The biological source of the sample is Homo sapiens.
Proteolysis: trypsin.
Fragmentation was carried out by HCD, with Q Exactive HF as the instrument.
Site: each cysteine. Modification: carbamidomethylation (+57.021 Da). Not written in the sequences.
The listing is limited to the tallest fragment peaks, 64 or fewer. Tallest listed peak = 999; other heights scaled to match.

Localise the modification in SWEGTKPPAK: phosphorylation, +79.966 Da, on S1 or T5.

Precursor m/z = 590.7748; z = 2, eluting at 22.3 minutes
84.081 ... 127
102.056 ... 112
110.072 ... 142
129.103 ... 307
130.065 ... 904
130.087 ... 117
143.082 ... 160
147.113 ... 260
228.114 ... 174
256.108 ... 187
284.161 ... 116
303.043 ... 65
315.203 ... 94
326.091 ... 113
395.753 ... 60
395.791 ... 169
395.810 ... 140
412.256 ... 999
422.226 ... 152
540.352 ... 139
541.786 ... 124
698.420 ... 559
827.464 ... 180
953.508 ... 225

Site: S1. Peptide: S[Phospho]WEGTKPPAK. ion(s): y7 at 698.420 and y8 at 827.464 | fits: S1 | does not fit: T5.

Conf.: confident
Ions assigned:
147.113 → y1
315.203 → y3
412.256 → y4
540.352 → y5
698.420 → y7
827.464 → y8
129.103 → y1-H2O
130.087 → y1-NH3
256.108 → b2-H3PO4
326.091 → a2
541.786 → precursor-H3PO4(2+)
84.081 → K-NH3 immonium
102.056 → E immonium